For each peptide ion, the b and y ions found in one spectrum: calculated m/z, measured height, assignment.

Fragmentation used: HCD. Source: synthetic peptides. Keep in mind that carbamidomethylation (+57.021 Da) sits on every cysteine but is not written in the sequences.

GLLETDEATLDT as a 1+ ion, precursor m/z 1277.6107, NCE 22
-----
413.239/0.04 (b4+)
449.224/0.03 (y4+)
514.287/0.06 (b5+)
520.261/0.03 (y5+)
629.314/0.09 (b6+)
649.304/0.06 (y6+)
758.357/0.31 (b7+)
764.331/0.06 (y7+)
829.394/0.75 (b8+)
865.379/0.10 (y8+)
930.441/0.91 (b9+)
994.421/0.06 (y9+)
1043.526/1.00 (b10+)
1107.505/0.06 (y10+)
1158.552/0.91 (b11+)
-----

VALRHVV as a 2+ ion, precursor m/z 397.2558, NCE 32
-----
118.086/0.06 (y1+)
171.113/0.13 (b2+)
217.155/0.09 (y2+)
284.197/0.01 (b3+)
289.182/0.25 (b5++)
312.203/0.02 (y5++)
338.716/0.07 (b6++)
347.722/0.24 (y6++)
354.214/0.05 (y3+)
440.298/0.35 (b4+)
510.315/0.11 (y4+)
577.357/0.89 (b5+)
623.399/0.57 (y5+)
676.425/0.06 (b6+)
694.436/1.00 (y6+)
-----

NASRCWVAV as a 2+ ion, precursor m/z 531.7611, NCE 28
-----
118.086/0.23 (y1+)
186.087/0.13 (b2+)
189.123/0.65 (y2+)
288.192/0.02 (y3+)
295.129/0.01 (b5++)
388.169/0.24 (b6++)
437.703/0.18 (b7++)
473.222/0.06 (b8++)
589.251/0.08 (b5+)
775.330/0.61 (b6+)
790.403/0.04 (y6+)
874.399/1.00 (b7+)
877.435/0.22 (y7+)
945.436/0.26 (b8+)
948.472/0.02 (y8+)
-----

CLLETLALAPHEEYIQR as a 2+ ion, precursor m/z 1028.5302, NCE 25
-----
175.119/0.07 (y1+)
274.122/0.10 (b2+)
303.178/0.03 (y2+)
387.206/0.09 (b3+)
416.262/0.04 (y3+)
516.249/0.07 (b4+)
579.325/0.04 (y4+)
617.296/0.05 (b5+)
720.386/0.05 (y12++)
730.380/0.04 (b6+)
801.417/0.18 (b7+)
835.431/0.05 (y14++)
837.410/0.04 (y6+)
891.973/0.07 (y15++)
914.502/0.13 (b8+)
974.469/0.04 (y7+)
985.539/0.12 (b9+)
1071.522/1.00 (y8+)
1142.559/0.48 (y9+)
1255.643/0.21 (y10+)
1326.680/0.27 (y11+)
1439.764/0.10 (y12+)
1477.736/0.03 (b13+)
1540.812/0.10 (y13+)
1881.942/0.04 (b16+)
-----